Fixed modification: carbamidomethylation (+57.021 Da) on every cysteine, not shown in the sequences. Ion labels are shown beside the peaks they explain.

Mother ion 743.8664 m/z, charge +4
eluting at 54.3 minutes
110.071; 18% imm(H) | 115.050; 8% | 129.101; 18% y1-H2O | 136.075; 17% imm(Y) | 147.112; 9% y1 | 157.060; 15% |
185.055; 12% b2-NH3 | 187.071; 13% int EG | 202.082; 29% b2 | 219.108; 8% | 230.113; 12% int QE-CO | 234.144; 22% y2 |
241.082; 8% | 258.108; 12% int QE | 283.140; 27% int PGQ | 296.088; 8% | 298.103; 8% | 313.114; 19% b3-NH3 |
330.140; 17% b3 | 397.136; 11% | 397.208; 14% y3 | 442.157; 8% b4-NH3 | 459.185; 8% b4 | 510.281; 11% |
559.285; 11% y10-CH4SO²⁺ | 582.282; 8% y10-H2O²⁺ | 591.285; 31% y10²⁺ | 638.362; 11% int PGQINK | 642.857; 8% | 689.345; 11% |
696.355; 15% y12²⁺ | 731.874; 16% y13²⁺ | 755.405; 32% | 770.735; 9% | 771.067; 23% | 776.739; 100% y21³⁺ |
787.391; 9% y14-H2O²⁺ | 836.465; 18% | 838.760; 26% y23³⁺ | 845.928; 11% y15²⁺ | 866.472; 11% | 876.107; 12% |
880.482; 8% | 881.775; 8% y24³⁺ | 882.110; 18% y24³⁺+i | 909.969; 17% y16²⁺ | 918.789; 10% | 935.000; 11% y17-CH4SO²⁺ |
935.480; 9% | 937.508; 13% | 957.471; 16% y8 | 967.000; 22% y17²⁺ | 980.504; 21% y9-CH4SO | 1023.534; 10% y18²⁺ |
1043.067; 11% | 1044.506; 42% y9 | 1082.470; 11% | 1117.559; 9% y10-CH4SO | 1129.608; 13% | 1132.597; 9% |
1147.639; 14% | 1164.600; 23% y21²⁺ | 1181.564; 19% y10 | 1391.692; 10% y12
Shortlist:
* SNQEGEPGQINKVEAPIHSSNVM[Oxidation]LYSK (0.99)
Modified residues: oxidation on M23; Formula: C126H202N36O45S; Error: +0.7 ppm; Intensity explained: 71%; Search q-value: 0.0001

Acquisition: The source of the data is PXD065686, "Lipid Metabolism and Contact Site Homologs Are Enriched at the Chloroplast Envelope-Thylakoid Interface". Species sampled: Lathyrus oleraceus. For digestion, trypsin was used. Instrument for these spectra: Orbitrap Eclipse.